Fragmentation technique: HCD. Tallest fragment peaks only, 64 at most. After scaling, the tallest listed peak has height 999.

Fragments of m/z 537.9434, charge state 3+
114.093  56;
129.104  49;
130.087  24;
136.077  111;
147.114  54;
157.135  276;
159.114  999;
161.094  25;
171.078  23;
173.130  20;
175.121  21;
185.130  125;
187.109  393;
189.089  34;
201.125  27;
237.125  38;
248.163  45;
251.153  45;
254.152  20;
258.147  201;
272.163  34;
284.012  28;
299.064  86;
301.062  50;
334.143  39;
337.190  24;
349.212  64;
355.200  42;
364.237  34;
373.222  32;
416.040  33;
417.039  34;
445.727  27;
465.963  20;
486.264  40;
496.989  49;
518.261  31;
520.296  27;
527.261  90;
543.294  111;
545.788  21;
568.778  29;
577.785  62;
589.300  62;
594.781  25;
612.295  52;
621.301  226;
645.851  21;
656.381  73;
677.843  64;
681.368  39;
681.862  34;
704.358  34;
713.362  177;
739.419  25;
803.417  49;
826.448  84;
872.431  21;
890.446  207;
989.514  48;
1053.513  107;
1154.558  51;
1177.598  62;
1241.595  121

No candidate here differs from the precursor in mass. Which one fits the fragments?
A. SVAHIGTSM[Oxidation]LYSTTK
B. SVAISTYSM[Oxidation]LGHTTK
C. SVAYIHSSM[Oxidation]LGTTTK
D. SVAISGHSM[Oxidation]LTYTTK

Select B (SVAISTYSM[Oxidation]LGHTTK).

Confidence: 99%
Marked peaks: y1 147.11; y2 248.16; y3 349.21; y5 543.29; y6 656.38; y7 803.42; y8 890.45; y8 2+ 445.73; y9 1053.51; y9 2+ 527.26; y10 1154.56; y10 2+ 577.79; y11 1241.60; y11 2+ 621.30; y12 2+ 677.84; y13 2+ 713.36; b2 187.11; b3 258.15; y1-H2O 129.10; y1-NH3 130.09; y7-CH4SO 739.42; y8-CH4SO 826.45; y8-H2O 872.43; y9-CH4SO 989.51; y10-CH4SO 2+ 545.79; y10-H2O 2+ 568.78; y11-CH4SO 1177.60; y11-CH4SO 2+ 589.30; y11-H2O 2+ 612.30; a2 159.11; int(AI-CO) 157.14; int(ST-CO) 161.09; int(ST-H2O) 171.08; int(IS-CO) 173.13; int(AI) 185.13; int(ST) 189.09; int(IS) 201.13; int(AIS-H2O) 254.15; int(AIS) 272.16; imm. Y 136.08